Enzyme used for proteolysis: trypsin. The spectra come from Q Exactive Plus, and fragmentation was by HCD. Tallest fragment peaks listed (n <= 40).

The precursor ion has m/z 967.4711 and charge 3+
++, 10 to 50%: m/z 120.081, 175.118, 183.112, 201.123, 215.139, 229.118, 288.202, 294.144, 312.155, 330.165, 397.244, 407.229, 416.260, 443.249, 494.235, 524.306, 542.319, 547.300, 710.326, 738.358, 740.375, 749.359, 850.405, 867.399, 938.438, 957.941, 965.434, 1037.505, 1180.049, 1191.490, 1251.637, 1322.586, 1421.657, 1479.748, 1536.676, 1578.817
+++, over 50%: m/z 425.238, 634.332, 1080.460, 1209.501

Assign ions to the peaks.
y1 at 175.118 | y2 at 288.202 | y3 at 416.260 | y4 at 547.300 | y5 at 634.332 | y6 at 749.359 | y7 at 850.405 | y8 at 965.434 | y9 at 1080.460 | y10 at 1209.501 | y11 at 1322.586 | y12 at 1421.657 | y13 at 1536.676 | y16²⁺ at 957.941 | y20²⁺ at 1180.049 | b2 at 229.118 | b3 at 330.165 | b4 at 443.249 | b5 at 542.319 | b11 at 1251.637 | b13 at 1479.748 | b13²⁺ at 740.375 | b14 at 1578.817 | y10-H2O at 1191.490 | b3-H2O at 312.155 | b4-H2O at 425.238 | b5-H2O at 524.306 | a2 at 201.123 | internal-TL at 215.139 | internal-HQLD at 494.235

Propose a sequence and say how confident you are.
1. EVTLVAEMIHQLDVIEDDTDSMQIR (confident, 99%)

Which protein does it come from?
Phosphate transport regulator (VC_2441, Q9KPD1), residues 156 to 180.

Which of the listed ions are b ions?
b2, b3, b4, b5, b11, b13 and b14.

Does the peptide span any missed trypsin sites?
Missed sites: 0.

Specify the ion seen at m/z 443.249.
The m/z 443.249 peak is b4, meaning the first 4 residues (EVTL), charge 1+.